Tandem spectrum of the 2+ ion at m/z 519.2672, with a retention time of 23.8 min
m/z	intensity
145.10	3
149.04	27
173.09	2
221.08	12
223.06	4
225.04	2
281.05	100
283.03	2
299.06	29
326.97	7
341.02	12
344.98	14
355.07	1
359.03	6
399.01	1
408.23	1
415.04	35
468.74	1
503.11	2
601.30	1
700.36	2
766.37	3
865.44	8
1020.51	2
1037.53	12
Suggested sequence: TAVDKDNKF
Reliability: 90%
Mods: none | Chemical formula: C45H72N12O16 | Precursor error: +0.9 ppm | Share of listed intensity explained: 10% | Bond coverage: 4 of 8 | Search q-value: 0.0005 | Protein: Epiplakin (EPPK1, P58107) | Residues: 1394-1402 | Species: Homo sapiens | Neutral mass: 1036.520 Da | Order not shown by the fragments: D4-D6, N7-F9
Peak identities:
- a2, 145.10
- b2, 173.09
- y3, 408.23
- y8++, 468.74
- y6, 766.37
- y7, 865.44
- precursor, 1037.53

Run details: Sample species: Homo sapiens. The sample: material: primary tumor tissue (rectum); clinical group: rectum adenocarcinoma; extract: HLA class I peptides (W6/32 immunoprecipitation). The samples were not digested with a protease. Instrument = Orbitrap Ascend.